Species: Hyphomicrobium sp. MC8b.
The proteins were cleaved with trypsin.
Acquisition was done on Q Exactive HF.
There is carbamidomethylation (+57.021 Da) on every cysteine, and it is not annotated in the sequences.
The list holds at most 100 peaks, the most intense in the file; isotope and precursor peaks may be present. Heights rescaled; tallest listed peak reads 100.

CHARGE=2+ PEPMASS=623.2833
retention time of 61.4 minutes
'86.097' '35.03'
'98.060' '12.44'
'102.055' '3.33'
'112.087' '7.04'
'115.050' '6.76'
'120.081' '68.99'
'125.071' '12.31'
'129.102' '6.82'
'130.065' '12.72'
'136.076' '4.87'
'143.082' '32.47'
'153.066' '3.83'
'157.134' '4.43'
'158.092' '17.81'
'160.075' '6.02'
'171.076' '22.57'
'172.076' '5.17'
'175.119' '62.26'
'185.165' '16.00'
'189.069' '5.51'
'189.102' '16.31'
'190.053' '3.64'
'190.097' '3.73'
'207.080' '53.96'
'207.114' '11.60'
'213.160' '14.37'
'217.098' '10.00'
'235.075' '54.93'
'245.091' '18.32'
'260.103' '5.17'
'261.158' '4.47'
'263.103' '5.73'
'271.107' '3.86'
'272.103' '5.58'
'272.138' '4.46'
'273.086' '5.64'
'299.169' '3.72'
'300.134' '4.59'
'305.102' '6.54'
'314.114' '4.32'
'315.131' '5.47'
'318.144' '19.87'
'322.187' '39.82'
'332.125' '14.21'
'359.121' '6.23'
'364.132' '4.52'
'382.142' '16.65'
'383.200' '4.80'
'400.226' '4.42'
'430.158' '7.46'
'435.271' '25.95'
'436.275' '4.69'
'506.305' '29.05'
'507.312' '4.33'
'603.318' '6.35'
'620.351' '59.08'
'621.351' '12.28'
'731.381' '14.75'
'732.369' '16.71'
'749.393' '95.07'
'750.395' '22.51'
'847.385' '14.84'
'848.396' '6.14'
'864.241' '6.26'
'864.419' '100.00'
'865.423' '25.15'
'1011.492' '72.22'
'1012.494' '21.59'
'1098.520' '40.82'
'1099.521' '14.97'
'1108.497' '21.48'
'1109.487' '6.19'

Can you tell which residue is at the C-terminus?
Arginine, R.

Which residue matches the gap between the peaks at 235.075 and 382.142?
The distance between the peaks is 147.067, which fits the residue mass of phenylalanine (F), 147.068.

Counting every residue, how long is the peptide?
It contains 10 residues.

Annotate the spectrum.
175.119  y(1)
322.187  y(2)
435.271  y(3)
506.305  y(4)
620.351  y(5)
749.393  y(6)
864.419  y(7)
1011.492  y(8)
1098.520  y(9)
235.075  b(2)
382.142  b(3)
158.092  y(1)-NH3
731.381  y(6)-H2O
732.369  y(6)-NH3
171.076  b(2)-CH4SO
318.144  b(3)-CH4SO
364.132  b(3)-H2O
207.080  a(2)
261.158  int(LF)
263.103  int(FD)
299.169  int(NAL)
315.131  int(ENA)
359.121  int(DEN)
430.158  int(DENA)
86.097  immonium L/I
102.055  immonium E
112.087  immonium R-NH3
120.081  immonium F
436.275  y(3) iso1
507.312  y(4) iso1
621.351  y(5) iso1
750.395  y(6) iso1
865.423  y(7) iso1
1012.494  y(8) iso1
1099.521  y(9) iso1

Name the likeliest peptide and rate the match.
M[Oxidation]SFDENALFR
How sure: 0.99

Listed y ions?
y1, y2, y3, y4, y5, y6, y7, y8 and y9.

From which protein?
Succinate--CoA ligase [ADP-forming] subunit beta (sucC, A0A1I7NRW1, Hyphomicrobium facile), residues 215 to 224.

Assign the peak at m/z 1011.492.
m/z 1011.492 is y(8): the last 8 residues (FDENALFR), charge 1+.